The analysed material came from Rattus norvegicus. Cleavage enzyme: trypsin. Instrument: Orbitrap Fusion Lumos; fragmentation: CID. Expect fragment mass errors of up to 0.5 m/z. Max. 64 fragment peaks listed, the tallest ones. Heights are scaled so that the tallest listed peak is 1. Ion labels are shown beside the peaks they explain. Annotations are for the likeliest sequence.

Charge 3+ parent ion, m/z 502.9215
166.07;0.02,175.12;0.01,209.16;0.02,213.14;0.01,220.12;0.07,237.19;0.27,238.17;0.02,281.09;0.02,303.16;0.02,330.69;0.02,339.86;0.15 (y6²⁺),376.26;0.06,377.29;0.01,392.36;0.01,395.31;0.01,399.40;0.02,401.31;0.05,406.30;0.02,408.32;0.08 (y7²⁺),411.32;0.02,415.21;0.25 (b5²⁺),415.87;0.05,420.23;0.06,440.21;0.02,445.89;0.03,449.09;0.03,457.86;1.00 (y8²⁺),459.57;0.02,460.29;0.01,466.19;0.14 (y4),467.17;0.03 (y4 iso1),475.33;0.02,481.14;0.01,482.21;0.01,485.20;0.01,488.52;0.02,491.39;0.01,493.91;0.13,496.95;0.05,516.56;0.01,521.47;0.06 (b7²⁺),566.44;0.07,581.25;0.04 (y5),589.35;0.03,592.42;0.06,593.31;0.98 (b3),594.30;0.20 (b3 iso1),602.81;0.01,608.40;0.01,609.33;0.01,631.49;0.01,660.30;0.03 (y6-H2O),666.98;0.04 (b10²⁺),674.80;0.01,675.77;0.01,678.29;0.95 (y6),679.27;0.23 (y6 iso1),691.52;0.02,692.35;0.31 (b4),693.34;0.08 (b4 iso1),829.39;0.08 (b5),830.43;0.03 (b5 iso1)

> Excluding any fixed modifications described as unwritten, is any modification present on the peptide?
Yes. On the peptide: a TMT 6/10/11-plex tag on the N-terminus.

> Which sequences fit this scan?
1. (tmt)-FTDVHPDYGAR	confident

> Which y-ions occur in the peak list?
y4, y5, y6, y7 and y8.